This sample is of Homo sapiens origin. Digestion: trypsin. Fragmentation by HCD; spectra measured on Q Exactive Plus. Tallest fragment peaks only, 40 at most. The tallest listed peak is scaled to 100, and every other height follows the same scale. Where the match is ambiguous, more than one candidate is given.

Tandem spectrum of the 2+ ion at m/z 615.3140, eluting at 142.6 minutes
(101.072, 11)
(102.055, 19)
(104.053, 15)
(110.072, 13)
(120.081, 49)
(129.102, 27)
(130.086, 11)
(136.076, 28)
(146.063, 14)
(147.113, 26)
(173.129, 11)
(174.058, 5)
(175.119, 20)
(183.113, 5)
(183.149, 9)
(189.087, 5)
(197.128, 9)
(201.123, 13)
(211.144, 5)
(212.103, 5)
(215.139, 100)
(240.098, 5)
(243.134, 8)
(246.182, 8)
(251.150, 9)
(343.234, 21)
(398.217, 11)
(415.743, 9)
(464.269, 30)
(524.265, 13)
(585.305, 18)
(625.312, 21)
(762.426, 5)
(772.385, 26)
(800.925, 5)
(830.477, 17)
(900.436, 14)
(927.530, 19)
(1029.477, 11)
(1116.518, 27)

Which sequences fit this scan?
(ac)-MEPPNLYPVK - 99%

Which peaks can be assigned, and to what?
147.11 y1, 246.18 y2, 343.23 y3, 830.48 y7, 415.74 y7 2+, 927.53 y8, 464.27 y8 2+, 174.06 b1, 129.10 y1-H2O, 130.09 y1-NH3, 146.06 a1, 585.31 internal PPNLY, 102.06 Imm-E, 104.05 Imm-M, 136.08 Imm-Y

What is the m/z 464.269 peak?
Peak m/z 464.269 -> y8 2+: the last 8 residues (PPNLYPVK), charge 2+.